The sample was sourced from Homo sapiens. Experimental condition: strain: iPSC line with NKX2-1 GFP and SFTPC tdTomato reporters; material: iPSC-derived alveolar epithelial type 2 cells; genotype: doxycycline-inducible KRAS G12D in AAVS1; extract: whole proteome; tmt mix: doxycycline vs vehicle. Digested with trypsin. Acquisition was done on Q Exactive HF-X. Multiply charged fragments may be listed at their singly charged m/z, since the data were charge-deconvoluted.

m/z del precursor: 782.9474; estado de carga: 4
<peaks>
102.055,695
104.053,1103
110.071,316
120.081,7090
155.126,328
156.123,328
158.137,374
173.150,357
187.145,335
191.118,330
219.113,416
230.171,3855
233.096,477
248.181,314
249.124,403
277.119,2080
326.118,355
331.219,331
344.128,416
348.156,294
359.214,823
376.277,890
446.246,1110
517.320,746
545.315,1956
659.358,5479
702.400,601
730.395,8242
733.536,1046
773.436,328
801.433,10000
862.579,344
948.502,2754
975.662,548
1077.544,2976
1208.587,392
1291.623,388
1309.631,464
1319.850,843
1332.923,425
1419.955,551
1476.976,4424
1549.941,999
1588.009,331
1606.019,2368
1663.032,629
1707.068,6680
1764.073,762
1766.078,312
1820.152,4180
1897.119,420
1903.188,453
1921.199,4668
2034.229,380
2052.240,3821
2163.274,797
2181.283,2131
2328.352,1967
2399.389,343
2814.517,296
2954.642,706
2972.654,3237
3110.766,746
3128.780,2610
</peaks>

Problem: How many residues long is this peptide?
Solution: 20 residues in total.

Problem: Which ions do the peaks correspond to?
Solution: 376.277 y1 +K(tmt), 733.536 y2 +K(tmt), 862.579 y3 +E, 975.662 y4 +L, 1332.923 y5 +K(tmt), 1419.955 y6 +S, 1476.976 y7 +G, 1606.019 y8 +E, 1707.068 y9 +T, 1820.152 y10 +L, 1921.199 y11 +T, 2052.240 y12 +M, 2181.283 y13 +E, 2328.352 y14 +F, 2399.389 y15 +A, 359.214 b1 +(tmt)-E, 446.246 b2 +S, 545.315 b3 +V, 659.358 b4 +N, 730.395 b5 +A, 801.433 b6 +A, 948.502 b7 +F, 1077.544 b8 +E, 1208.587 b9 +M, 1309.631 b10 +T, 1588.009 y8-H2O, 1903.188 y11-H2O, 2034.229 y12-H2O, 2163.274 y13-H2O, 1291.623 b10-H2O, 331.219 a1, 517.320 a3, 702.400 a5, 773.436 a6, 3128.780 precursor, 191.118 int AF-CO, 219.113 int AF, 233.096 int MT, 249.124 int FE-CO, 277.119 int FE, 348.156 int AFE, 102.055 imm(E), 104.053 imm(M), 120.081 imm(F), 230.171 tag ion

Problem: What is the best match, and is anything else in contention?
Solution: (tmt)-ESVNAAFEMTLTEGSK(tmt)LEK(tmt)K(tmt)
Certainty: very high, 99%

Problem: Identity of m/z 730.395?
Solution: Ion: b5. m/z: 730.395. Corresponds to the first 5 residues (ESVNA), charge 1+.

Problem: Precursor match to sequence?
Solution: m/z (calc) = 782.9475; error = -0.2 ppm.

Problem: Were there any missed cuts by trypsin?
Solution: 2; cleavage was missed after K16 and K19.